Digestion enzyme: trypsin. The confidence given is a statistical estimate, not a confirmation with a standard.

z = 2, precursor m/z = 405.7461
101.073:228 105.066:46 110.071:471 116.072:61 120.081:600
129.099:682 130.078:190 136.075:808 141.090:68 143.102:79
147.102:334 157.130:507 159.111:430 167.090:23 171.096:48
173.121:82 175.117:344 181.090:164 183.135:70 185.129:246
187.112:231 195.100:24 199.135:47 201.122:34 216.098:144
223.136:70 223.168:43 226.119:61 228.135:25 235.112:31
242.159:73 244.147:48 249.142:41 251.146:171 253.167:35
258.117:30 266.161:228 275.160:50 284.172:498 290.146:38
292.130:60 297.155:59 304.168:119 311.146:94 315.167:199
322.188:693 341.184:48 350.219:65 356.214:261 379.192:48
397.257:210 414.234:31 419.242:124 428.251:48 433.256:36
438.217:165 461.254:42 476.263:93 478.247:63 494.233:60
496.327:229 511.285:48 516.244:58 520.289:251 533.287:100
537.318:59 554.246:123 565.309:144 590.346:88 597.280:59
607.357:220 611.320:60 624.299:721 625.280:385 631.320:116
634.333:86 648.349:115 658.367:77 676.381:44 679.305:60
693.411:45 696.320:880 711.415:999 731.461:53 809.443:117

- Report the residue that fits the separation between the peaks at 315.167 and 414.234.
  That is a gap of 99.067, so it matches valine (V) (residue mass 99.068).

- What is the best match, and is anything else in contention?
  VSQVIHK
ID confidence: fairly confident

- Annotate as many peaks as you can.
  711.415 y6; 284.172 y2; 110.071 H immonium; 159.111 a2; 356.214 y6++; 496.327 y4; 266.161 y2-H2O; 607.357 y5-NH3; 397.257 y3; 315.167 b3; 350.219 int VIH; 297.155 b3-H2O; 428.251 int SQVI; 693.411 y6-H2O; 414.234 b4

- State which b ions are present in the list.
  b3 and b4.

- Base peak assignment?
  That's y6 at m/z 711.415, in other words the last 6 residues (SQVIHK), charge 1+.